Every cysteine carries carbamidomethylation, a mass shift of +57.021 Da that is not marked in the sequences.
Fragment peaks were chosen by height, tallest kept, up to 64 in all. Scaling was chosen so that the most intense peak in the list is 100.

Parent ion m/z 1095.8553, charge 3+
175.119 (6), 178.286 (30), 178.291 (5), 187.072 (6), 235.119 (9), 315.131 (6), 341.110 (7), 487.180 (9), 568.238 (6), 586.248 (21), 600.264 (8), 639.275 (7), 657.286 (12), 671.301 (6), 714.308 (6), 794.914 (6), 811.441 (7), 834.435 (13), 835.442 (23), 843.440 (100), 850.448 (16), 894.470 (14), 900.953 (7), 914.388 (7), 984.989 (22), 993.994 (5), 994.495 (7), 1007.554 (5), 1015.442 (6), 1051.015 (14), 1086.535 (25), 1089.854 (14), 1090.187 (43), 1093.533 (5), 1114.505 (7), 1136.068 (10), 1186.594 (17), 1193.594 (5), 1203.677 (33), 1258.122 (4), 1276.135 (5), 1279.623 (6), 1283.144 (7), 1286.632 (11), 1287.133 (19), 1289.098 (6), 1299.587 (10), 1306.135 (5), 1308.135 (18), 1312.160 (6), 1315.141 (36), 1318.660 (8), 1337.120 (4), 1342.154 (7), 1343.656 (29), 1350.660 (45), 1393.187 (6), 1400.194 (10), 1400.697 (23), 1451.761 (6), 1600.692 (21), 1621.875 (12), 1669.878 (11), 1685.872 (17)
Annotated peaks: 175.119 is y1, 894.470 is y8, 1007.554 is y9, 1203.677 is y11, 1451.761 is y13, 794.914 is y14(2+), 1685.872 is y15, 843.440 is y15(2+), 900.953 is y16(2+), 993.994 is y17(2+), 1051.015 is y18(2+), 1086.535 is y19(2+), 1136.068 is y20(2+), 1186.594 is y21(2+), 1258.122 is y22(2+), 1286.632 is y23(2+), 1315.141 is y24(2+), 1350.660 is y25(2+), 1400.194 is y26(2+), 487.180 is b5, 586.248 is b6, 657.286 is b7, 714.308 is b8, 914.388 is b10, 1015.442 is b11, 1114.505 is b12, 1299.587 is b14, 1600.692 is b16, 1621.875 is y15-64, 811.441 is y15-64(2+), 834.435 is y15-18(2+), 984.989 is y17-18(2+), 1283.144 is y24-64(2+), 1306.135 is y24-18(2+), 1318.660 is y25-64(2+), 1342.154 is y25-17(2+), 341.110 is b4-18, 568.238 is b6-18, 639.275 is b7-18, 1089.854 is p-18(3+), 1090.187 is p-17(3+), 187.072 is GE internal, 235.119 is PH internal, 315.131 is GEQ internal, 994.495 is y17(2+) iso1, 1287.133 is y23(2+) iso1, 1400.697 is y26(2+) iso1
Likeliest peptide: GDGEQVAGGE(+14.02)TVANWDPHTM(+15.99)PVITEVSGFVR (prob. 90%)
Modified residues: methylation on E10 and oxidation on M20
Mass error: +1.0 ppm
Backbone bonds with an ion: 18 of 30
From protein: DNA-directed RNA polymerase subunit beta' (rpoC, P0A8T8)
Position in protein: 1006-1036
Observed mass: 3284.544 Da

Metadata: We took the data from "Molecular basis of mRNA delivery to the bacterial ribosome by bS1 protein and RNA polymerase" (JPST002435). Derived from Escherichia coli. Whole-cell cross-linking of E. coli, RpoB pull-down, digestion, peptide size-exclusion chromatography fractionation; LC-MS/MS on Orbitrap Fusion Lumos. Sample details: fraction: peptide SEC fraction 6. For digestion, trypsin was used. MS2 spectra: HCD, acquired on Orbitrap Fusion Lumos.